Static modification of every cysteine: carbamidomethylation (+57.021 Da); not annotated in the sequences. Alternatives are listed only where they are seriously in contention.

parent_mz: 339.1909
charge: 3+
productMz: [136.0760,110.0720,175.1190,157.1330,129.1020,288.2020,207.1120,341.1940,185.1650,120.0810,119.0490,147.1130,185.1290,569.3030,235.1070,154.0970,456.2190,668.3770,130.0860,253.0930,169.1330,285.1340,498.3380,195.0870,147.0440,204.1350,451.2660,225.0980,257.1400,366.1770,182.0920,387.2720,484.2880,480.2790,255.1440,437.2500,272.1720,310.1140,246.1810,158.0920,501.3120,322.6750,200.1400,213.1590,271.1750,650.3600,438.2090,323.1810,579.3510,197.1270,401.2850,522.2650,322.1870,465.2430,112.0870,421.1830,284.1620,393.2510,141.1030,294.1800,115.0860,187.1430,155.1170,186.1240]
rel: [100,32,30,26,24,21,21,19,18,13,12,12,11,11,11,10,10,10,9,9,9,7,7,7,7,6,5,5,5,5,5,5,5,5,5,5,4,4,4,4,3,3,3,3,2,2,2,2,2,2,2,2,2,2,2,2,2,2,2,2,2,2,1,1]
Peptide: YAIVIDHGK - 0.99
PTMs: none; Formula: C47H74N12O13; Calculated monoisotopic mass: 1014.5498 Da; Precursor error: +1.0 ppm; Share of listed intensity explained: 64%; Bond coverage: 7 of 8; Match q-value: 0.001; Source protein: Thioredoxin peroxidase (NCU03151, Q7SDU1); Residues: 133-141; Taxon: Neurospora crassa; Observed mass: 1014.551 Da
Interpreted peaks:
  147.1130 y1+
  204.1350 y2+
  341.1940 y3+
  456.2190 y4+
  569.3030 y5+
  668.3770 y6+
  235.1070 b2+
  129.1020 y1-H2O+
  130.0860 y1-NH3+
  186.1240 y2-H2O+
  323.1810 y3-H2O+
  438.2090 y4-H2O+
  650.3600 y6-H2O+
  207.1120 a2+
  157.1330 int. AI-CO
  185.1290 int. AI
  185.1650 int. IV-CO
  195.0870 int. HG
  213.1590 int. IV
  225.0980 int. DH-CO
  253.0930 int. DH
  310.1140 int. DHG
  366.1770 int. IDH
  465.2430 int. VIDH
  110.0720 imm(H)
  136.0760 imm(Y)

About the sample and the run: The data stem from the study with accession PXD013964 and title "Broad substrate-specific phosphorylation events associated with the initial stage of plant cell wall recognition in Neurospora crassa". Sample organism: Neurospora crassa. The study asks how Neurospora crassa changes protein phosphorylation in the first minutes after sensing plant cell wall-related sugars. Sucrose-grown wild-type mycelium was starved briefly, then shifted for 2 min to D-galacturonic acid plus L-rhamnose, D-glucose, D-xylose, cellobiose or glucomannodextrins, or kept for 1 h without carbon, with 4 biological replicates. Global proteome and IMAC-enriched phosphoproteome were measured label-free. Sample details: strain: FGSC 2489; genotype: wild type; medium: Vogel's salts, pre-grown on 2% sucrose; treatment: glucomannodextrins; dose: 2 mM; time: 2 minute. For digestion, trypsin was used. Instrument used: Q Exactive.